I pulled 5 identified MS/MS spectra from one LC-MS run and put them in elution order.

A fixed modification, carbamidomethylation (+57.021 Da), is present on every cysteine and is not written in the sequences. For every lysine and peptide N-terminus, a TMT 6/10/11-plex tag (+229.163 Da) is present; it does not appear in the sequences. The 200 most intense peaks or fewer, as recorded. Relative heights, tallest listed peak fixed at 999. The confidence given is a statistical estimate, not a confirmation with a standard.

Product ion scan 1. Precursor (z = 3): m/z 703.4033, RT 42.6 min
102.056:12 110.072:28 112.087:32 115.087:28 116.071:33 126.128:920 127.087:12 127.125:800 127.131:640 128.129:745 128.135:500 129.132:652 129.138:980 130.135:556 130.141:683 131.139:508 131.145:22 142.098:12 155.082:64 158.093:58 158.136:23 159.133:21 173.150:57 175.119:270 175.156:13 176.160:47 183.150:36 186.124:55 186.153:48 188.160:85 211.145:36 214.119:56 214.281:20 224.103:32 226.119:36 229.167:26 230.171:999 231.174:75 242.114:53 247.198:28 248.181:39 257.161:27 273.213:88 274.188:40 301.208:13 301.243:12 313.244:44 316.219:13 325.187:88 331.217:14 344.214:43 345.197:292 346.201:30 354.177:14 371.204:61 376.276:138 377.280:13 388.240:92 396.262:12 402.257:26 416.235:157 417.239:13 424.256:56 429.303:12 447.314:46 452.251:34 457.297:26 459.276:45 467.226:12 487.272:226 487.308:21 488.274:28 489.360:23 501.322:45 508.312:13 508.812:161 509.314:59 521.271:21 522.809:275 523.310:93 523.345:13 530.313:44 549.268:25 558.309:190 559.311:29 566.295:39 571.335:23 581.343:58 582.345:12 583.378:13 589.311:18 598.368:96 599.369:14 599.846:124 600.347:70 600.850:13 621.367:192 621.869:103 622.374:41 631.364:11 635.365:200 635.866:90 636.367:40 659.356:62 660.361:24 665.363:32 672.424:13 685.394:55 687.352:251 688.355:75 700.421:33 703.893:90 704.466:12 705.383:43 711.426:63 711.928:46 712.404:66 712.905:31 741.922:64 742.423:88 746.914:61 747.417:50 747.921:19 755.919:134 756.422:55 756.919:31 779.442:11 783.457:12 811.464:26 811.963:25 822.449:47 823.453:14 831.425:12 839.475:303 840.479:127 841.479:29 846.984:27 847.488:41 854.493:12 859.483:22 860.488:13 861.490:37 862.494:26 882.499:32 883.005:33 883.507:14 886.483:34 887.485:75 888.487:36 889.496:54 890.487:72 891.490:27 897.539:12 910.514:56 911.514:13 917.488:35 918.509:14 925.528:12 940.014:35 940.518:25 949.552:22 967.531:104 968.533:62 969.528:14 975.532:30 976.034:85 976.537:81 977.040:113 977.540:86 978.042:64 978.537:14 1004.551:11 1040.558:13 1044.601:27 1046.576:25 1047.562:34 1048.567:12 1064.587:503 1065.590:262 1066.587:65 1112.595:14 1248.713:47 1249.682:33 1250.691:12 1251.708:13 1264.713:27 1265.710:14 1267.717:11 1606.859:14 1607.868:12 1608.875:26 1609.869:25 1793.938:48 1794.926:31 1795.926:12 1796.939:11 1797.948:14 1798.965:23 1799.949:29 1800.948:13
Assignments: 175.119 y1, 274.188 y2, 598.368 y5, 685.394 y6, 742.423 y7, 839.475 y8, 910.514 y9, 967.531 y10, 1064.587 y11, 711.426 y12++, 811.464 y14++, 846.984 y15++, 882.499 y16++, 345.197 b1, 416.235 b2, 487.272 b3, 558.309 b4, 687.352 b5, 1044.601 b6, 522.809 b6++, 571.335 b7++, 599.846 b8++, 635.365 b9++, 712.404 b11++, 755.919 b12++, 158.093 y1-NH3, 257.161 y2-NH3, 371.204 y3-NH3, 581.343 y5-NH3, 822.449 y8-NH3, 1046.576 y11-H2O, 1047.562 y11-NH3, 1251.708 b9-H2O, 746.914 b12-H2O++, 388.240 a2, 459.276 a3, 530.313 a4, 659.356 a5, 127.087 PG-CO internal, 155.082 PG internal, 183.150 PL-CO internal, 186.124 NV-CO internal, 211.145 PL internal, 214.119 NV internal, 224.103 PGS-H2O internal, 226.119 PGA internal, 242.114 PGS internal, 325.187 PLN internal, 424.256 PLNV internal, 452.251 PGSPL internal, 467.226 PGAPGS internal, 487.308 EK internal, 566.295 PGSPLN internal, 583.378 KPGA internal, 102.056 E immonium, 112.087 R-NH3 immonium, 230.171 cleaved tag, 126.128 tag reporter, 127.125 tag reporter, 127.131 tag reporter, 128.129 tag reporter, 128.135 tag reporter, 129.132 tag reporter, 129.138 tag reporter, 130.135 tag reporter, 130.141 tag reporter, 131.139 tag reporter, 131.145 tag reporter, 231.174 cleaved tag isotope, 346.201 b1 isotope, 417.239 b2 isotope, 488.274 b3 isotope, 523.310 b6++ isotope, 559.311 b4 isotope, 582.345 y5-NH3 isotope, 599.369 y5 isotope, 600.347 b8++ isotope, 600.850 b8++ 2nd isotope, 635.866 b9++ isotope, 636.367 b9++ 2nd isotope, 660.361 a5 isotope, 688.355 b5 isotope, 711.928 y12++ isotope, 712.905 b11++ isotope, 747.417 b12-H2O++ isotope, 747.921 b12-H2O++ 2nd isotope, 756.422 b12++ isotope, 756.919 b12++ 2nd isotope, 811.963 y14++ isotope, 823.453 y8-NH3 isotope, 840.479 y8 isotope, 841.479 y8 2nd isotope, 847.488 y15++ isotope, 883.005 y16++ isotope, 883.507 y16++ 2nd isotope, 911.514 y9 isotope, 968.533 y10 isotope, 969.528 y10 2nd isotope, 1048.567 y11-NH3 isotope, 1065.590 y11 isotope, 1066.587 y11 2nd isotope
Proposed peptides: {"DAAAEKPGAPGSPLNVR": "very strong, 99%"}
Calculated mass: 2107.1791 Da | Precursor mass error: +4.2 ppm | Cleavages seen: 14 of 16

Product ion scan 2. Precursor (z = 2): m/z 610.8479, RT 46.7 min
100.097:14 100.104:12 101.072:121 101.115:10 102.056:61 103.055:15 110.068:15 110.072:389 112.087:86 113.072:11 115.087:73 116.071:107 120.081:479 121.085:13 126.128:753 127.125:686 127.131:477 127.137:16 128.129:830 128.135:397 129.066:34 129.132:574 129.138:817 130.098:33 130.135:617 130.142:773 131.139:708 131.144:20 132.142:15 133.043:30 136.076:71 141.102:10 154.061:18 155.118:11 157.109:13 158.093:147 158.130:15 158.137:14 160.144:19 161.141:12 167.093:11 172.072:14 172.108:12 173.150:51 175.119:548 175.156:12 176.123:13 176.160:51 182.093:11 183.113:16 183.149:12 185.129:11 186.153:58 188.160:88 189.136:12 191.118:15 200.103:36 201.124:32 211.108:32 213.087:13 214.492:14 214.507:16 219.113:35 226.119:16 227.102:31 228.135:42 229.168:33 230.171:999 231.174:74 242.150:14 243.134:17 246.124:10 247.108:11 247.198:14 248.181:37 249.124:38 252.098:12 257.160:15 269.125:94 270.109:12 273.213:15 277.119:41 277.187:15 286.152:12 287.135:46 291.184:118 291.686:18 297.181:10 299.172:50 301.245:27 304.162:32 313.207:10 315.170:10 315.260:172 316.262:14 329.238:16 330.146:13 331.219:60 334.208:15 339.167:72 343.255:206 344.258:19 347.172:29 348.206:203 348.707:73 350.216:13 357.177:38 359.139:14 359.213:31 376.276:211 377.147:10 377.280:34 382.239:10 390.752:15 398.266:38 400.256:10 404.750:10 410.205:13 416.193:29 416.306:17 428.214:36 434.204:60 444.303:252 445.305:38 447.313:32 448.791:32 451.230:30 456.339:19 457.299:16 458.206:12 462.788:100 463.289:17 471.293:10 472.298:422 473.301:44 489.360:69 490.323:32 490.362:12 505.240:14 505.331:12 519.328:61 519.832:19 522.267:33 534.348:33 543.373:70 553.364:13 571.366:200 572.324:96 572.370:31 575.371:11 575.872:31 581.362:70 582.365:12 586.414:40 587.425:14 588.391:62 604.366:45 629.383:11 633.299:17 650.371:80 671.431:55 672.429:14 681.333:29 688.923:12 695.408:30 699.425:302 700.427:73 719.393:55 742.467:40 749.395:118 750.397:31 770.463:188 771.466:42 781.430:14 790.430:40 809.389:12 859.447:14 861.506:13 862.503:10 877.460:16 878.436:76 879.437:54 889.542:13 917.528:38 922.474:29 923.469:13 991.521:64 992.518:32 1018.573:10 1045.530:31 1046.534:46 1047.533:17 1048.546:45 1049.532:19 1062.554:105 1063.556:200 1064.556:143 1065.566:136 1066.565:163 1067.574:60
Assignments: 175.119 y1, 304.162 y2, 451.230 y3, 522.267 y4, 749.395 y6, 878.436 y7, 343.255 b1, 472.298 b2, 571.366 b3, 699.425 b4, 770.463 b5, 917.528 b6, 157.109 y1-H2O, 158.093 y1-NH3, 286.152 y2-H2O, 287.135 y2-NH3, 434.204 y3-NH3, 505.240 y4-NH3, 633.299 y5-NH3, 315.260 a1, 444.303 a2, 543.373 a3, 671.431 a4, 742.467 a5, 889.542 a6, 299.172 VQA internal, 339.167 EVQ-H2O internal, 347.172 QAF internal, 357.177 EVQ internal, 428.214 EVQA internal, 101.072 Q immonium, 102.056 E immonium, 112.087 R-NH3 immonium, 120.081 F immonium, 230.171 cleaved tag, 126.128 tag reporter, 127.125 tag reporter, 127.131 tag reporter, 127.137 tag reporter, 128.129 tag reporter, 128.135 tag reporter, 129.132 tag reporter, 129.138 tag reporter, 130.135 tag reporter, 130.142 tag reporter, 131.139 tag reporter, 131.144 tag reporter, 121.085 F immonium isotope, 132.142 tag reporter isotope, 176.123 y1 isotope, 231.174 cleaved tag isotope, 316.262 a1 isotope, 344.258 b1 isotope, 445.305 a2 isotope, 473.301 b2 isotope, 572.370 b3 isotope, 672.429 a4 isotope, 700.427 b4 isotope, 750.397 y6 isotope, 771.466 b5 isotope, 879.437 y7 isotope
Proposed peptides: {"LEVQAFER": "very strong, 99%"}
Calculated mass: 1219.6764 Da | Precursor mass error: +4.0 ppm | Cleavages seen: 7 of 7

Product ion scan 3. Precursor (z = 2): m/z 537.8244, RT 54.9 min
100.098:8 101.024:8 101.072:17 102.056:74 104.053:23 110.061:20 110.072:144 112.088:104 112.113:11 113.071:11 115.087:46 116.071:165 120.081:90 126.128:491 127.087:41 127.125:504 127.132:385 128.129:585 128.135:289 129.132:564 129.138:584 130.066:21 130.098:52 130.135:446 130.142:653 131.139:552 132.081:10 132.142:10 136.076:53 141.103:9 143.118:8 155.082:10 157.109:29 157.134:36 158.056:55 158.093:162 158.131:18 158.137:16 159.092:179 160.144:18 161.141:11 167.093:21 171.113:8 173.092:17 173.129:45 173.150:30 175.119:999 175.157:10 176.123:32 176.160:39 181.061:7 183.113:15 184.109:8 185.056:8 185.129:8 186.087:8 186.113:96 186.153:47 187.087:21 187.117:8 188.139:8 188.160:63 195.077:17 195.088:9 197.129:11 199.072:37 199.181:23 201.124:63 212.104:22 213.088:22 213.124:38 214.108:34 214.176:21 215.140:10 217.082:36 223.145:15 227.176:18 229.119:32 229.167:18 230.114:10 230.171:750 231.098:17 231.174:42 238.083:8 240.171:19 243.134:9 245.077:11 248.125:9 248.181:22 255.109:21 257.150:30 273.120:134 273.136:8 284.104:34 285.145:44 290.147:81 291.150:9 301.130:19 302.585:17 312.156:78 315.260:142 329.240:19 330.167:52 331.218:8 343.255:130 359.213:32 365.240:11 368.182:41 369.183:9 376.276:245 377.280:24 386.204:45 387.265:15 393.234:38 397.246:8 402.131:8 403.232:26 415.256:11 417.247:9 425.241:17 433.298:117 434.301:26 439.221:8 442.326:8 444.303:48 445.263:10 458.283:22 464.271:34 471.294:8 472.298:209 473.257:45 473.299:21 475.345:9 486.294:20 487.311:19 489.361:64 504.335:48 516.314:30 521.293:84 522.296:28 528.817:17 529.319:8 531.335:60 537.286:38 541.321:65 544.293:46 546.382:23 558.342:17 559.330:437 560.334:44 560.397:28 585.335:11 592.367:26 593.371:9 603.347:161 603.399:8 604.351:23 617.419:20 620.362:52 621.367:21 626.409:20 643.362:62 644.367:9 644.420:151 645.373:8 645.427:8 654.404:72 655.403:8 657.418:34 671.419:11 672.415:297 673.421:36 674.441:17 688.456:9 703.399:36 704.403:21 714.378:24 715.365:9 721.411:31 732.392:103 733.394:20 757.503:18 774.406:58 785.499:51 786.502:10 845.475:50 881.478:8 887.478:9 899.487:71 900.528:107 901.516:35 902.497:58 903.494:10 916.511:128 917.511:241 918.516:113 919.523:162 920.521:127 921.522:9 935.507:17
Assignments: 175.119 y1, 290.147 y2, 403.232 y3, 516.314 y4, 603.347 y5, 732.392 y6, 343.255 b1, 472.298 b2, 559.330 b3, 672.415 b4, 785.499 b5, 900.528 b6, 157.109 y1-H2O, 158.093 y1-NH3, 273.120 y2-NH3, 386.204 y3-NH3, 585.335 y5-H2O, 714.378 y6-H2O, 715.365 y6-NH3, 541.321 b3-H2O, 654.404 b4-H2O, 315.260 a1, 444.303 a2, 531.335 a3, 644.420 a4, 757.503 a5, 528.817 precursor-H2O++, 173.129 SL-CO internal, 183.113 SL-H2O internal, 199.072 ES-H2O internal, 199.181 LI-CO internal, 201.124 SL internal, 217.082 ES internal, 227.176 LI internal, 229.119 ID internal, 312.156 ESL-H2O internal, 330.167 ESL internal, 102.056 E immonium, 112.088 R-NH3 immonium, 230.171 cleaved tag, 126.128 tag reporter, 127.125 tag reporter, 127.132 tag reporter, 128.129 tag reporter, 128.135 tag reporter, 129.132 tag reporter, 129.138 tag reporter, 130.135 tag reporter, 130.142 tag reporter, 131.139 tag reporter, 132.142 tag reporter isotope, 176.123 y1 isotope, 231.174 cleaved tag isotope, 291.150 y2 isotope, 473.299 b2 isotope, 529.319 precursor-H2O++ isotope, 560.334 b3 isotope, 604.351 y5 isotope, 645.427 a4 isotope, 655.403 b4-H2O isotope, 673.421 b4 isotope, 733.394 y6 isotope, 786.502 b5 isotope
Proposed peptides: {"IESLIDR": "strong, 95%"}
Calculated mass: 1073.6284 Da | Precursor mass error: +5.5 ppm | Cleavages seen: 6 of 6

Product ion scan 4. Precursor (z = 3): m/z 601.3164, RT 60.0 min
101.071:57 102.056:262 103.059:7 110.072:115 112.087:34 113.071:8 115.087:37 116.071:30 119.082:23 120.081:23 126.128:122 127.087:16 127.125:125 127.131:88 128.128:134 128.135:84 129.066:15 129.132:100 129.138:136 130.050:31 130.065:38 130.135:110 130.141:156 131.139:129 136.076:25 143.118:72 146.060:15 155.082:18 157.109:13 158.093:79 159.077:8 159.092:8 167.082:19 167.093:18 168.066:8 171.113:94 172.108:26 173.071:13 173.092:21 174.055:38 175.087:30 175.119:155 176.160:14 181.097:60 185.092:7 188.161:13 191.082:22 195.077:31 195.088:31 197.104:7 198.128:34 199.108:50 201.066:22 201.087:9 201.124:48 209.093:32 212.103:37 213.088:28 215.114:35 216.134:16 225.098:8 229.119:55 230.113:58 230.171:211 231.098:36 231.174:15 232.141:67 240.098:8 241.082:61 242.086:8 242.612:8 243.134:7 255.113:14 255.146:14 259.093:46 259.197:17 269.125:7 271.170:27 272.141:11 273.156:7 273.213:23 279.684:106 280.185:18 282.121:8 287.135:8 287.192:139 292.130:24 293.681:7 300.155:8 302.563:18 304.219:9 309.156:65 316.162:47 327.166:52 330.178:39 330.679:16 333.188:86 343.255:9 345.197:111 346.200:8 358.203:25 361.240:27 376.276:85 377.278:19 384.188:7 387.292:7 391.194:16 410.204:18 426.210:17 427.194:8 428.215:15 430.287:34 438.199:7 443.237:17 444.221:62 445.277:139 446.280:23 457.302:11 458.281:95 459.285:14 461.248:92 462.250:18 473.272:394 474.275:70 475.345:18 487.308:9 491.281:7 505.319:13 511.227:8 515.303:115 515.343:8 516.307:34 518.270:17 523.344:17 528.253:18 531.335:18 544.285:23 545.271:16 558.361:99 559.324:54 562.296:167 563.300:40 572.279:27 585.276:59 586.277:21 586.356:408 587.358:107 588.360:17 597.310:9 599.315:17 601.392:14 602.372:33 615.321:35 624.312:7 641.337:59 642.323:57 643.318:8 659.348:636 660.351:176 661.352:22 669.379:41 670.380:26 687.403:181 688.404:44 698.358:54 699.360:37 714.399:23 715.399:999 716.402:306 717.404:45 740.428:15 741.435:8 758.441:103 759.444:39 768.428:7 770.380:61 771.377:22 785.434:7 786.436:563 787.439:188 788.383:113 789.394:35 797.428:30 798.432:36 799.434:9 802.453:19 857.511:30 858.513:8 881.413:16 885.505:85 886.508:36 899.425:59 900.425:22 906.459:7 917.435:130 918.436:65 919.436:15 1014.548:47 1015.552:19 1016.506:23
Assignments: 175.119 y1, 232.141 y2, 333.188 y3, 461.248 y4, 562.296 y5, 659.348 y6, 330.178 y6++, 788.383 y7, 917.435 y8, 1016.506 y9, 287.192 b1, 473.272 b2, 586.356 b3, 715.399 b4, 786.436 b5, 885.505 b6, 1014.548 b7, 157.109 y1-H2O, 158.093 y1-NH3, 215.114 y2-NH3, 316.162 y3-NH3, 443.237 y4-H2O, 444.221 y4-NH3, 544.285 y5-H2O, 545.271 y5-NH3, 641.337 y6-H2O, 642.323 y6-NH3, 770.380 y7-H2O, 899.425 y8-H2O, 768.428 b5-H2O, 259.197 a1, 445.277 a2, 558.361 a3, 687.403 a4, 758.441 a5, 857.511 a6, 143.118 AV-CO internal, 159.077 TG internal, 171.113 AV internal, 173.092 EA-CO internal, 181.097 PT-H2O internal, 199.108 PT internal, 201.087 EA internal, 201.124 VE-CO internal, 212.103 TQ-H2O internal, 229.119 VE internal, 230.113 TQ internal, 231.098 EE-CO internal, 241.082 EE-H2O internal, 243.134 LE internal, 259.093 EE internal, 269.125 QTG-H2O internal, 287.135 QTG internal, 300.155 EAV internal, 309.156 PTQ-H2O internal, 327.166 PTQ internal, 428.215 PTQT internal, 101.071 Q immonium, 102.056 E immonium, 112.087 R-NH3 immonium, 159.092 W immonium, 230.171 cleaved tag, 126.128 tag reporter, 127.125 tag reporter, 127.131 tag reporter, 128.128 tag reporter, 128.135 tag reporter, 129.132 tag reporter, 129.138 tag reporter, 130.135 tag reporter, 130.141 tag reporter, 131.139 tag reporter, 103.059 E immonium isotope, 231.174 cleaved tag isotope, 242.086 EE-H2O internal isotope, 330.679 y6++ isotope, 446.280 a2 isotope, 462.250 y4 isotope, 474.275 b2 isotope, 563.300 y5 isotope, 587.358 b3 isotope, 588.360 b3 2nd isotope, 660.351 y6 isotope, 661.352 y6 2nd isotope, 688.404 a4 isotope, 716.402 b4 isotope, 717.404 b4 2nd isotope, 759.444 a5 isotope, 771.377 y7-H2O isotope, 787.439 b5 isotope, 789.394 y7 isotope, 858.513 a6 isotope, 886.508 b6 isotope, 900.425 y8-H2O isotope, 918.436 y8 isotope, 919.436 y8 2nd isotope, 1015.552 b7 isotope
Proposed peptides: {"GWLEAVEEPTQTGR": "very strong, 99%"}
Calculated mass: 1800.9209 Da | Precursor mass error: +3.6 ppm | Cleavages seen: 13 of 13

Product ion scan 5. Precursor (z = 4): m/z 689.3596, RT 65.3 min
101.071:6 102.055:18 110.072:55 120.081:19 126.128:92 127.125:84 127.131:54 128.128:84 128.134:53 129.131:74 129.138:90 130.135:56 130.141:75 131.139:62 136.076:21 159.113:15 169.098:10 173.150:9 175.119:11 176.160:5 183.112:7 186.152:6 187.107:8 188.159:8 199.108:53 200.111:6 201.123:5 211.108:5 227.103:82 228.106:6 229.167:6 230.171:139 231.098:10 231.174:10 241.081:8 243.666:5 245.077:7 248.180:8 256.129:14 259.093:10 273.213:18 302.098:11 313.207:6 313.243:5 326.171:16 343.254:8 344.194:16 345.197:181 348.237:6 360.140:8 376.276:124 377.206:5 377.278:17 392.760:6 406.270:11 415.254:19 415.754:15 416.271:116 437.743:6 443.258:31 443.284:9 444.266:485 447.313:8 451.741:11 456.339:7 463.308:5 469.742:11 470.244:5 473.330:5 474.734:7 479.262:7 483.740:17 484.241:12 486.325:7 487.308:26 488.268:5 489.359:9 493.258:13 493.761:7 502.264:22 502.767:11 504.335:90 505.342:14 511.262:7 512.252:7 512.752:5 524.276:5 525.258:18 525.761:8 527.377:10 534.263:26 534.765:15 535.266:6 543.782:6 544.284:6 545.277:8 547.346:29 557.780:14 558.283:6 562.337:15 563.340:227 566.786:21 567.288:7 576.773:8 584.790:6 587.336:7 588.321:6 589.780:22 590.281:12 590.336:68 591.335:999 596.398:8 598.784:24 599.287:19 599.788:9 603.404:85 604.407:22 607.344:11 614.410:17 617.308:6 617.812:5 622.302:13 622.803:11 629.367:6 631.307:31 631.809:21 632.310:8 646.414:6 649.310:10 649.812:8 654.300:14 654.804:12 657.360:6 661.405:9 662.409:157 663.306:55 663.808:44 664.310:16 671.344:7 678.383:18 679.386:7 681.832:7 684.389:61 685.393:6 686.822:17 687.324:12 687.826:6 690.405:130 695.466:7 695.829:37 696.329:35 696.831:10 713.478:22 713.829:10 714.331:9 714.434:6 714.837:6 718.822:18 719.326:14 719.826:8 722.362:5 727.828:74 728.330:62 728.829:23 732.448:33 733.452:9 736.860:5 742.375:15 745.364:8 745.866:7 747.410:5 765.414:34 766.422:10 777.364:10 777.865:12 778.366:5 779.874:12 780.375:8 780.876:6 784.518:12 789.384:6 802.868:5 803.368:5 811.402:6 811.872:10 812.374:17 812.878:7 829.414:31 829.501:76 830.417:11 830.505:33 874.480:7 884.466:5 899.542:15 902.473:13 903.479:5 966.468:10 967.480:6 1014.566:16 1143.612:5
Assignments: 376.276 y1, 504.335 y2, 603.404 y3, 732.448 y4, 829.501 y5, 415.254 y5++, 377.206 b1, 524.276 b2, 671.344 b3, 742.375 b4, 829.414 b5, 966.468 b6, 483.740 b6++, 534.263 b7++, 598.784 b8++, 663.306 b9++, 727.828 b10++, 777.364 b11++, 486.325 y2-H2O, 487.308 y2-NH3, 714.434 y4-H2O, 607.344 b3-CH4SO, 678.383 b4-CH4SO, 765.414 b5-CH4SO, 811.402 b5-H2O, 902.473 b6-CH4SO, 474.734 b6-H2O++, 525.258 b7-H2O++, 589.780 b8-H2O++, 654.300 b9-H2O++, 718.822 b10-H2O++, 811.872 b12-H2O++, 326.171 VPE internal, 360.140 TEE internal, 101.071 Q immonium, 102.055 E immonium, 110.072 H immonium, 120.081 F immonium, 230.171 cleaved tag, 126.128 tag reporter, 127.125 tag reporter, 127.131 tag reporter, 128.128 tag reporter, 128.134 tag reporter, 129.131 tag reporter, 129.138 tag reporter, 130.135 tag reporter, 130.141 tag reporter, 131.139 tag reporter, 231.174 cleaved tag isotope, 377.278 y1 isotope, 415.754 y5++ isotope, 484.241 b6++ isotope, 505.342 y2 isotope, 525.761 b7-H2O++ isotope, 534.765 b7++ isotope, 535.266 b7++ 2nd isotope, 590.281 b8-H2O++ isotope, 599.287 b8++ isotope, 599.788 b8++ 2nd isotope, 604.407 y3 isotope, 654.804 b9-H2O++ isotope, 663.808 b9++ isotope, 664.310 b9++ 2nd isotope, 679.386 b4-CH4SO isotope, 719.326 b10-H2O++ isotope, 719.826 b10-H2O++ 2nd isotope, 728.330 b10++ isotope, 728.829 b10++ 2nd isotope, 733.452 y4 isotope, 766.422 b5-CH4SO isotope, 777.865 b11++ isotope, 778.366 b11++ 2nd isotope, 812.374 b12-H2O++ isotope, 812.878 b12-H2O++ 2nd isotope, 830.417 b5 isotope, 830.505 y5 isotope, 903.479 b6-CH4SO isotope
Proposed peptides: {"M[+15.9949]FFASHTEEEVSVSVPEVQK": "very strong, 99%"}
Calculated mass: 2753.3988 Da | Precursor mass error: +3.8 ppm | Cleavages seen: 16 of 19

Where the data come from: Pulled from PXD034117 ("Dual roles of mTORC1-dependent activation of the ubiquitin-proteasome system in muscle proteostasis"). The sample was sourced from Mus musculus. Experimental condition: material: skeletal muscle. The digestion used trypsin. MS/MS acquired on Q Exactive HF.